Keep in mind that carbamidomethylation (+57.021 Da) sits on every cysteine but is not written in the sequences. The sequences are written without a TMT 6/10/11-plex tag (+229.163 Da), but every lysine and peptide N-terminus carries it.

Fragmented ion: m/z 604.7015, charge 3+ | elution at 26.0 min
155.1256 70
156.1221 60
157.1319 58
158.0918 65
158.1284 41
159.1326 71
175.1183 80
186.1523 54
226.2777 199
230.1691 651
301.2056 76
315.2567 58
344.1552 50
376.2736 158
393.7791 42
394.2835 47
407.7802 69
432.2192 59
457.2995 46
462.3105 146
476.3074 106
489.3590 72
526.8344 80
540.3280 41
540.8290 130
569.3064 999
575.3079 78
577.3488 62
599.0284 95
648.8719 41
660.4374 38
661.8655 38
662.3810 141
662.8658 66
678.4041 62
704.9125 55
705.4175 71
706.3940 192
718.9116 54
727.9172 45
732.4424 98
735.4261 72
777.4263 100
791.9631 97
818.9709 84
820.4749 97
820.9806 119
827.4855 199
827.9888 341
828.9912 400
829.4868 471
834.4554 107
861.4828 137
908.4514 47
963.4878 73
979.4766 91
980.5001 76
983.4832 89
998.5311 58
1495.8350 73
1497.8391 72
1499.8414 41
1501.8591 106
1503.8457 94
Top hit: LNKHEENLK (0.99)
Modified residues: only the fixed ones | Calculated mass: 1811.0874 Da | Error: -2.6 ppm | Bond coverage: 7 of 8 | Organism: Homo sapiens | Observed mass: 1811.083 Da
Fragment ions:
- 230.1691: whole tag
- 376.2736: y1
- 662.3810: b7^2+
- 861.4828: y5
- 540.8290: b5^2+
- 476.3074: b4^2+
- 732.4424: y4
- 599.0284: precursor-17^3+
- 489.3590: y2
- 735.4261: y8^2+
- 407.7802: b3^2+
- 678.4041: y7^2+
- 315.2567: a1
- 998.5311: y6
- 718.9116: b8^2+
- 457.2995: b2

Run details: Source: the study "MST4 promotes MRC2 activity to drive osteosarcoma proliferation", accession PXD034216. Sample origin: Homo sapiens. Sample details: strain: SaOS-2; material: osteosarcoma cells; tmt mix: MST4 overexpression and empty vector control, three replicates each. Cleavage enzyme: trypsin. Fragment spectra were generated by HCD and measured on Orbitrap Fusion.